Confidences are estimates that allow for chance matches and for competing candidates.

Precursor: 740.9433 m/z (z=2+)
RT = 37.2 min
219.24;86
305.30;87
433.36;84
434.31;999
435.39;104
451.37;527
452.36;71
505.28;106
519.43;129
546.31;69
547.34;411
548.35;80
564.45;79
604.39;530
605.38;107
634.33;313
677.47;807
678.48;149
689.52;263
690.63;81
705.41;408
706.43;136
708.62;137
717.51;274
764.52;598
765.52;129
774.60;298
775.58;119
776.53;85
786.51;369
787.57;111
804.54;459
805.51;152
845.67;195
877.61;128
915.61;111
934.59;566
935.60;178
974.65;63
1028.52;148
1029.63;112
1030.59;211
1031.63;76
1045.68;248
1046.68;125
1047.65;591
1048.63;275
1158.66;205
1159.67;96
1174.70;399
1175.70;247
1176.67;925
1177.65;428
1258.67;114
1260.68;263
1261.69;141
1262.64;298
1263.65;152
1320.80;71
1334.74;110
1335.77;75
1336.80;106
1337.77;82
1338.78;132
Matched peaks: 451.37 (y(1) +K[+304.2054]), 677.47 (y(3) +PE), 764.52 (y(4) +S), 877.61 (y(5) +L), 934.59 (y(6) +G), 1047.65 (y(7) +L), 434.31 (b(1) +[+304.2054]-E), 547.34 (b(2) +L), 604.39 (b(3) +G), 717.51 (b(4) +L), 804.54 (b(5) +S), 1030.59 (b(7) +PE), 433.36 (y(1)-H2O), 786.51 (b(5)-H2O), 519.43 (a(2)), 689.52 (a(4)), 435.39 (b(1) M+1), 452.36 (y(1) M+1), 548.35 (b(2) M+1), 605.38 (b(3) M+1), 678.48 (y(3) M+1), 765.52 (y(4) M+1), 787.57 (b(5)-H2O M+1), 805.51 (b(5) M+1), 935.60 (y(6) M+1), 1031.63 (b(7) M+1), 1048.63 (y(7) M+1)
Possible peptides:
1) [+304.2054]-ELGLSPEK[+304.2054] - 99%
Error: -2.5 ppm | Matched intensity: 55% | Backbone bonds with an ion: 6 of 7 | Precursor neutral mass: 1479.872 Da | Order not shown by the fragments: P6-E7

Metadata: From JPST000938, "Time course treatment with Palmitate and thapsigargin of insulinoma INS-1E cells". The sample is from Rattus rattus. Conditions of this sample: material: INS-1E insulinoma cells; strain: INS-1E. Digestion was done with trypsin. Tandem mass spectra were obtained on LTQ Orbitrap Velos by means of CID fragmentation. Fragment masses are of low resolution, good to about 0.5 m/z.